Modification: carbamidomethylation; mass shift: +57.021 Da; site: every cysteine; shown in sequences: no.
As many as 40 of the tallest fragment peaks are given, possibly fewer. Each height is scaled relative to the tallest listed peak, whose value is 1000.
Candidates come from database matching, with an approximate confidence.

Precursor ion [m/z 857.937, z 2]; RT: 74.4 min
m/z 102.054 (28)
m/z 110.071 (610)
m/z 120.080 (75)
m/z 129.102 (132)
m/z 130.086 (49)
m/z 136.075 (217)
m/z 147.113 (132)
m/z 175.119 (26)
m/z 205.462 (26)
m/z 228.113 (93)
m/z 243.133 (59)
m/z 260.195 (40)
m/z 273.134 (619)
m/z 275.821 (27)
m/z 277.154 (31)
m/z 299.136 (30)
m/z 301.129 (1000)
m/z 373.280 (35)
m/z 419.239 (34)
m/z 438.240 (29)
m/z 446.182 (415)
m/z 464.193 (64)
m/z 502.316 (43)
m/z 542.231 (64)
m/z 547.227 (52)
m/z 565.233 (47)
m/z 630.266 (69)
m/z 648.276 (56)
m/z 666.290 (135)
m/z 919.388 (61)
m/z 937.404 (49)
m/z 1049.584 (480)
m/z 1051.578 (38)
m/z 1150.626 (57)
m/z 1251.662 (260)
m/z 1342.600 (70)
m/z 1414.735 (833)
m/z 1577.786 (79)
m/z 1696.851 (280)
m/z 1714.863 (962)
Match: HYYTTPSSYLELLK
Confidence: 99%
PTMs: none; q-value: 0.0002; Source protein: Dynein heavy chain at 16F (Dhc16F, Q9VWZ3); Organism: Drosophila melanogaster; Precursor neutral mass: 1713.859 Da; Residues the ladder does not order: P6-S8, Y9-L10
Peak identities: 102.054 is E immonium; 110.071 is H immonium; 129.102 is y1-H2O; 130.086 is y1-NH3; 136.075 is Y immonium; 147.113 is y1; 243.133 is internal LE; 260.195 is y2; 273.134 is a2; 277.154 is internal YL; 301.129 is b2; 373.280 is y3; 446.182 is b3-H2O; 464.193 is b3; 502.316 is y4; 547.227 is b4-H2O; 565.233 is b4; 648.276 is b5-H2O; 666.290 is b5; 919.388 is b8-H2O; 937.404 is b8; 1049.584 is y9; 1150.626 is y10; 1251.662 is y11; 1342.600 is b11; 1414.735 is y12; 1577.786 is y13; 1714.863 is p

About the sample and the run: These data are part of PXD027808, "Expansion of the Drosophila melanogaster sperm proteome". The sample is from Drosophila melanogaster. Conditions of this sample: strain: w1118; material: sperm from seminal vesicles; time: 7 days old; medium: cornmeal medium. The proteins had been digested by trypsin. For these measurements the instrument was Q Exactive.